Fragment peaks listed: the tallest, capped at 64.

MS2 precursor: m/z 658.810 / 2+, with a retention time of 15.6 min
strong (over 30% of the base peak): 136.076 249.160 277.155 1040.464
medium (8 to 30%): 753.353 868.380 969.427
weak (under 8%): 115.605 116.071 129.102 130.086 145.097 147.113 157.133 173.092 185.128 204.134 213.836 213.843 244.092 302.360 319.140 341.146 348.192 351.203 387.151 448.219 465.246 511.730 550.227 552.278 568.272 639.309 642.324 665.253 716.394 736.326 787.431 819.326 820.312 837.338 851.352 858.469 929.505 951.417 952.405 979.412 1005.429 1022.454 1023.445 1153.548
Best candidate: YIATDNSSNFGK
Confidence in the match: about even
Runners-up: YLATDNSSNFGK [about even]
The I/L forms fit the peaks equally well.
Neutral mass: 1315.605 Da
What each peak is (first sequence): y1-H2O at 129.102, y1-NH3 at 130.086, Imm-Y at 136.076, AT-CO internal at 145.097, y1 at 147.113, IA-CO internal at 157.133, AT internal at 173.092, IA internal at 185.128, y2 at 204.134, a2 at 249.160, b2 at 277.155, NFG internal at 319.140, b3 at 348.192, y3 at 351.203, y4-NH3 at 448.219, y4 at 465.246, y10-H2O++ at 511.730, y5 at 552.278, y11-H2O++ at 568.272, y6 at 639.309, y7-NH3 at 736.326, y7 at 753.353, y8-NH3 at 851.352, y8 at 868.380, y9-H2O at 951.417, y9-NH3 at 952.405, y9 at 969.427, y10-H2O at 1022.454, y10-NH3 at 1023.445, y10 at 1040.464, y11 at 1153.548

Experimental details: Biological source: Legionella pneumophila. The protein sample was treated with trypsin for digestion. Instrument and fragmentation method: Q Exactive, HCD.